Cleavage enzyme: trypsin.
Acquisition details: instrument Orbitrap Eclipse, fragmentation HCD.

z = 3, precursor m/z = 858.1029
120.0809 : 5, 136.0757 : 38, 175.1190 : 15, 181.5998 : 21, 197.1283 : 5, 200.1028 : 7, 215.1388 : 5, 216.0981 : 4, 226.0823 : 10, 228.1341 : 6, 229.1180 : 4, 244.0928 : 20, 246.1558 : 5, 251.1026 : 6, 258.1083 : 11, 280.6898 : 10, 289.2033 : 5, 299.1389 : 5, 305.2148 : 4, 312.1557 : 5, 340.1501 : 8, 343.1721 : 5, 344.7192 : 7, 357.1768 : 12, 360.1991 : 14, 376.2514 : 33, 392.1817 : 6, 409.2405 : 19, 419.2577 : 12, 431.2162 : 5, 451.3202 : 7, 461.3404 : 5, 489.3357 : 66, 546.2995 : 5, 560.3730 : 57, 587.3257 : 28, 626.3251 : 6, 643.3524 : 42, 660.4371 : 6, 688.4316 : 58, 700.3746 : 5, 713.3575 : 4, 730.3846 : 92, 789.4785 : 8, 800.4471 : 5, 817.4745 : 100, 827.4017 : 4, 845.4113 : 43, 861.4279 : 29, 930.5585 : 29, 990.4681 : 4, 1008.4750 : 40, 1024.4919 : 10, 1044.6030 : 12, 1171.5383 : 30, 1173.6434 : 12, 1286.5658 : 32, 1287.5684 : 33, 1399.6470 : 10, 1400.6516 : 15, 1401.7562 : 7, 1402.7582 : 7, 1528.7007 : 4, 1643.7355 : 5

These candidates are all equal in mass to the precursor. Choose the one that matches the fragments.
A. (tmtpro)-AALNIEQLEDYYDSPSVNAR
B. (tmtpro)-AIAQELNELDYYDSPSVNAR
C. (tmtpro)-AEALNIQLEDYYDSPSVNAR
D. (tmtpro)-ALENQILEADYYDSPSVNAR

Option B: (tmtpro)-AIAQELNELDYYDSPSVNAR. Count of matched b and y ions: 15 for A, 21 for B, 14 for C and 13 for D.

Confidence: very high
Marked peaks: b5 = 817.4745; y7 = 730.3846; b2 = 489.3357; b4 = 688.4316; b3 = 560.3730; y8 = 845.4113; y6 = 643.3524; y9 = 1008.4750; immonium Y = 136.0757; b1 = 376.2514; y11 13C = 1287.5684; y11 = 1286.5658; y10 = 1171.5383; b6 = 930.5585; int NE = 244.0928; y12 13C = 1400.6516; y1 = 175.1190; y3 = 360.1991; int ELN = 357.1768; b7 = 1044.6030; b8 = 1173.6434; int QE = 258.1083; int NE-H2O = 226.0823; y12 = 1399.6470; a5 = 789.4785; b10 13C = 1402.7582; int AQ = 200.1028; b10 = 1401.7562; int LDY = 392.1817; a4 = 660.4371; y6-NH3 = 626.3251; int LN = 228.1341; y3-NH3 = 343.1721; b5-NH3 = 800.4471; a2 = 461.3404; y5 = 546.2995; y2 = 246.1558; y7-NH3 = 713.3575; y8-H2O = 827.4017; int LD = 229.1180; y9-H2O = 990.4681; intact tag = 305.2148; int NE-CO = 216.0981; y13 = 1528.7007